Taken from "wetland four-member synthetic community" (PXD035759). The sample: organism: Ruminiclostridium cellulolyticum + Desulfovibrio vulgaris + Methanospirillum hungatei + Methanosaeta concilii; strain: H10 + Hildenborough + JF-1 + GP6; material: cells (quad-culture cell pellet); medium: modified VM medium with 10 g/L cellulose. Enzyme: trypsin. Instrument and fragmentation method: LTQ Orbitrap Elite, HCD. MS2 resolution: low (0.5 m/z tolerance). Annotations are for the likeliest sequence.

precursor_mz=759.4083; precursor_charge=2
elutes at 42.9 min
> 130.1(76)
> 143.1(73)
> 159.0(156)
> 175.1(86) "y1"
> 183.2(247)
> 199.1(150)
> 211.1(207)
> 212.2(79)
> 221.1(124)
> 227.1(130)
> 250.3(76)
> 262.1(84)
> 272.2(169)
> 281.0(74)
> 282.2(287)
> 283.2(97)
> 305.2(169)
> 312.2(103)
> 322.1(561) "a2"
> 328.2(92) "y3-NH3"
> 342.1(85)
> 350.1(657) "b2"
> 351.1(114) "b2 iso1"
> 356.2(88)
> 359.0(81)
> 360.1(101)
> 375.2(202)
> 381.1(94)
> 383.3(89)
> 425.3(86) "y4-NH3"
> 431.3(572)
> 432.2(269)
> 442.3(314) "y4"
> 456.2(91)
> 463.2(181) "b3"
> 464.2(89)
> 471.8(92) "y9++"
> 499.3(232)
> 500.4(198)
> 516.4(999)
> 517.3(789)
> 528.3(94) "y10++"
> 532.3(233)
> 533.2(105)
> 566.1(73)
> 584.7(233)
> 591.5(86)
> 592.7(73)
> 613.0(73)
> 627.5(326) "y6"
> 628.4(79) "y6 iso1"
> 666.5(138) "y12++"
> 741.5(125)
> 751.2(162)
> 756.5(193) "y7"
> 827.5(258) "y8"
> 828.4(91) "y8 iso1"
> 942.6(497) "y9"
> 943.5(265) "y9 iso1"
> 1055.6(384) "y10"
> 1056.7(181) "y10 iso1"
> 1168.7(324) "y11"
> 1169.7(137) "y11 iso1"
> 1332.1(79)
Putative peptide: WYIIDAEGKPLGR [99%]
Chemical formula: C71H108N18O19
Theoretical neutral mass: 1516.8038 Da
Backbone bonds with an ion: 9 of 12
Source protein: Large ribosomal subunit protein uL13 (rplM, B8I815)
Species: Ruminiclostridium cellulolyticum